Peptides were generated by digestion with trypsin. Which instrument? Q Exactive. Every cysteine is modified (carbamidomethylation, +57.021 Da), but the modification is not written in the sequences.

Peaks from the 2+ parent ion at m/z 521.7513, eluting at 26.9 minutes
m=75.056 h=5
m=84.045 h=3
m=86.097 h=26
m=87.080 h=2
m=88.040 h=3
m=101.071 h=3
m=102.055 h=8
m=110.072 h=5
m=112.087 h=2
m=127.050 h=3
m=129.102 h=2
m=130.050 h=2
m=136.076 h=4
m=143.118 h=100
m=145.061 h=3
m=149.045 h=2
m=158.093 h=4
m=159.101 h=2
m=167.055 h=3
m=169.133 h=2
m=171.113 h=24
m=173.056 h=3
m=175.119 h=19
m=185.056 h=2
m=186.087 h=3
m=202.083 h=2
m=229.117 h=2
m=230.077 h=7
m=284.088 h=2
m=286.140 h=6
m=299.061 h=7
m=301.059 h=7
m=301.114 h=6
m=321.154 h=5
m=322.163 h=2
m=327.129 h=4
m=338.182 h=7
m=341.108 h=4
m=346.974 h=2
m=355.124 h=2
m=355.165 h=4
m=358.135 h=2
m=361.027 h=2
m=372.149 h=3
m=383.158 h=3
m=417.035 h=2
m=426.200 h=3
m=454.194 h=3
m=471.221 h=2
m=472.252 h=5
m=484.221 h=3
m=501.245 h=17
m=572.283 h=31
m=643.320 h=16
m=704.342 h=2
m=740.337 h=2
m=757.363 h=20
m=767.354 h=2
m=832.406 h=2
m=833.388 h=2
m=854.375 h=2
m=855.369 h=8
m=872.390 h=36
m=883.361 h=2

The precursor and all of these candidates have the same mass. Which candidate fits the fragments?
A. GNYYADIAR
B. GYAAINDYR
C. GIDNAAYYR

C
The b and y ion matches total 1 for A, 2 for B and 11 for C.

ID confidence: 0.99
Interpreted peaks:
143.118  a2
872.390  y7
572.283  y4
86.097  L/I immonium
171.113  b2
757.363  y6
175.119  y1
501.245  y3
643.320  y5
855.369  y7-NH3
230.077  internal DN
338.182  y2
286.140  b3
301.114  internal DNA
321.154  y2-NH3
136.076  Y immonium
158.093  y1-NH3
484.221  y3-NH3
372.149  internal DNAA
454.194  b5-NH3
186.087  internal NA
383.158  b4-NH3
88.040  D immonium
471.221  b5
112.087  R-NH3 immonium
740.337  y6-NH3
854.375  y7-H2O
202.083  internal DN-CO
322.163  y5²⁺
229.117  internal ID